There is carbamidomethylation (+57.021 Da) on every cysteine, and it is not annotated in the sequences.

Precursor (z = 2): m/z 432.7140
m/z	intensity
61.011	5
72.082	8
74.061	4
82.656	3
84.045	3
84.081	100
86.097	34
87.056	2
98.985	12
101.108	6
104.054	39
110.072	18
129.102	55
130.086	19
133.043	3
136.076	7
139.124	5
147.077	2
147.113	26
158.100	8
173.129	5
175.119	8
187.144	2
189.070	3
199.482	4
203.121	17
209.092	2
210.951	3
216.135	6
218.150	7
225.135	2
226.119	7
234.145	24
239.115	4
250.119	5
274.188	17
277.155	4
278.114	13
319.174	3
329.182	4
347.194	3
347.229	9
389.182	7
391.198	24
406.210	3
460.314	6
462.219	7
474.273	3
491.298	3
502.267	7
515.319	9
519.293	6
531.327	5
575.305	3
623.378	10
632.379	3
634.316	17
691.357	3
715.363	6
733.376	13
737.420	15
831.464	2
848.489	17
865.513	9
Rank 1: MGTIDEAK (0.90)
Calculated mass: 863.4059 Da
Share of listed intensity explained: 48%
Backbone bonds with an ion: 7 of 7
Measured neutral mass: 863.413 Da
Stretches of unproven order: none
Fragment matches:
| m/z | ion |
|---|---|
| 147.113 | y(1) |
| 218.150 | y(2) |
| 347.194 | y(3) |
| 462.219 | y(4) |
| 575.305 | y(5) |
| 733.376 | y(7) |
| 189.070 | b(2) |
| 129.102 | y(1)-H2O |
| 130.086 | y(1)-NH3 |
| 329.182 | y(3)-H2O |
| 715.363 | y(7)-H2O |
| 74.061 | immonium T |
| 84.045 | immonium E-H2O |
| 84.081 | immonium K-NH3 |
| 86.097 | immonium L/I |
| 101.108 | immonium K |
| 104.054 | immonium M |
Apparently also in the isolation window: KNYLISK, 2+, precursor 433.26. Ions: y(2) 234.145, y(3) 347.229, b(3) 406.210, y(4) 460.314, b(4) 519.293, y(5) 623.378, b(5) 632.379, y(6) 737.420

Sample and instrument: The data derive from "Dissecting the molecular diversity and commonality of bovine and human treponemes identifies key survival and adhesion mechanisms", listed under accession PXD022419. Sample details: organism: Treponema phagedenis; material: cell pellet. Cleavage enzyme: trypsin. The mass spectrometer used for acquisition was Q Exactive.